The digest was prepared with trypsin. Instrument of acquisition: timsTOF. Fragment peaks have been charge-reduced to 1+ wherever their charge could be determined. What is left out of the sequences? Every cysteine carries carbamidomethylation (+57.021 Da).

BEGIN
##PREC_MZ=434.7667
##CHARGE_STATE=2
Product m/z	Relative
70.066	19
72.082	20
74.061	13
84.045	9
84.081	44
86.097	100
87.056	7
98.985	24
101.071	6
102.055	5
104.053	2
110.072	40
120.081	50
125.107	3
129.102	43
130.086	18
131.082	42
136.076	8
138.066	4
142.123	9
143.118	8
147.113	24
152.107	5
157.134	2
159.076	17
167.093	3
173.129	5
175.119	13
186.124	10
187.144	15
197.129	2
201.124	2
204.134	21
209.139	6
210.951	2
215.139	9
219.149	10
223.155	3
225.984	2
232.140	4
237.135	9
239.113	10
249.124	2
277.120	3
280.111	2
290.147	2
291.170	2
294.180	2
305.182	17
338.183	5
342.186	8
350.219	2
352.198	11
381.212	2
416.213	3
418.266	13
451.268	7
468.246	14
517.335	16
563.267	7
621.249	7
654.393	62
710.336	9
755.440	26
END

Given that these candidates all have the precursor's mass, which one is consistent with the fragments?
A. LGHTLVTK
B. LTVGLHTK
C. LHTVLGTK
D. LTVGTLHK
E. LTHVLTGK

Answer E: LTHVLTGK. Matches among the b and y ions: 2 for A, 4 for B, 7 for C, 4 for D and 10 for E.

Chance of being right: 99%
What each peak is: Imm-L/I at 86.097; y6 at 654.393; Imm-K-NH3 at 84.081; y1-H2O at 129.102; int TG-CO at 131.082; Imm-H at 110.072; y7 at 755.440; y1 at 147.113; y2 at 204.134; Imm-V at 72.082; y1-NH3 at 130.086; y3 at 305.182; int TG at 159.076; y5 at 517.335; a2 at 187.144; Imm-T at 74.061; y4 at 418.266; b3 at 352.198; int TH at 239.113; y2-H2O at 186.124; int HV at 237.135; b2 at 215.139; b4 at 451.268; int HV-CO at 209.139; int THV at 338.183; b2-H2O at 197.129; y4-NH3++ at 201.124; int HVL at 350.219